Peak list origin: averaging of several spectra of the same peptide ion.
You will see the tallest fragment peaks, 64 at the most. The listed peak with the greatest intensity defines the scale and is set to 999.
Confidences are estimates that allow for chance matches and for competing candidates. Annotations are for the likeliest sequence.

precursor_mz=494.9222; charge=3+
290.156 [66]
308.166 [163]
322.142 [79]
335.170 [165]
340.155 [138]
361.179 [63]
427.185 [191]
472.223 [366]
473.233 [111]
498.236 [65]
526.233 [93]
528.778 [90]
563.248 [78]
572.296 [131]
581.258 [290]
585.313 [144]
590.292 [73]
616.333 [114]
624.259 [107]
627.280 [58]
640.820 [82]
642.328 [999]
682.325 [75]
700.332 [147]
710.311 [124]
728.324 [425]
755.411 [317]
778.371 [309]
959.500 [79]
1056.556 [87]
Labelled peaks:
ion	m/z
y3+	335.170
y4+	472.223
y5+	585.313
y6+	642.328
y7+	755.411
y9+	959.500
y10+	1056.556
y10++	528.778
y11++	572.296
y12++	640.820
b3+	340.155
b4+	427.185
b6+	581.258
b7+	728.324
b3-H2O+	322.142
b6-H2O+	563.248
b7-H2O+	710.311
a7+	700.332
internal-GLH	308.166
y4+ isotope	473.233
Top candidate: TTHSPGFLGLHMGK
ID confidence: almost certain, 99%
Other possibilities: none
Modifications: none; Monoisotopic mass: 1481.7449 Da; Share of listed intensity explained: 80%; Bond coverage: 10 of 13; Order not fixed by the main ion series: M12-K14

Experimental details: Organism of origin: Zea mays. How were the ions fragmented? By CID.